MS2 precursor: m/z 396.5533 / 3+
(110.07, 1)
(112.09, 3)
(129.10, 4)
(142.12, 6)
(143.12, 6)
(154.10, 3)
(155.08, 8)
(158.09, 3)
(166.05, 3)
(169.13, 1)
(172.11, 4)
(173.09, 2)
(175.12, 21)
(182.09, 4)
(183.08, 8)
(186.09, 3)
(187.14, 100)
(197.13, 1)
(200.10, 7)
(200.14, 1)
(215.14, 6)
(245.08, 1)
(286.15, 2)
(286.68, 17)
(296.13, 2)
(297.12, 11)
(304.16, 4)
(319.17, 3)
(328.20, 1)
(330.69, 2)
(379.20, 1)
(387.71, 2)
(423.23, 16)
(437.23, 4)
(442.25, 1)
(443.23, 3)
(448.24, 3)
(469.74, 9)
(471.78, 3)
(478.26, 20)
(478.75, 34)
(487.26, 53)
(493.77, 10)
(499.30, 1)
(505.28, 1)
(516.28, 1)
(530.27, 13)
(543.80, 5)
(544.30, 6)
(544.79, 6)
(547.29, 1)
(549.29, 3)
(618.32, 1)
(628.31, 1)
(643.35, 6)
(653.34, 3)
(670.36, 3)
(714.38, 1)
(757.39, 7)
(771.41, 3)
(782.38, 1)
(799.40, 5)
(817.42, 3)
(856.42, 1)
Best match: TIQANLSRQ[Deamidated]R
How sure: high, 99%
Monoisotopic mass: 1186.6418 Da
Mass error: -3.2 ppm
Matched intensity: 68%
From protein: Peroxisomal sarcosine oxidase (PIPOX, Q9P0Z9)
Location: 105-114
Precursor neutral mass: 1186.638 Da
Marked peaks: {"112.09": "imm. R-NH3", "158.09": "y1-NH3", "172.11": "int. QA-CO", "175.12": "y1", "186.09": "int. AN", "187.14": "a2", "197.13": "b2-H2O", "200.10": "int. QA", "215.14": "b2", "286.15": "y2-H2O", "304.16": "y2", "330.69": "y5++", "379.20": "y6-NH3++", "387.71": "y6++", "423.23": "y7++", "442.25": "y3-H2O", "443.23": "y3-NH3", "478.26": "y8-H2O++", "478.75": "y8-NH3++", "487.26": "y8++", "530.27": "y4-NH3", "543.80": "y9++", "544.30": "y9++ 13C", "547.29": "y4", "643.35": "y5-NH3", "757.39": "y6-NH3"}

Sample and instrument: This one is from Homo sapiens. The peptides come from proteins digested with trypsin. Fragmented by HCD.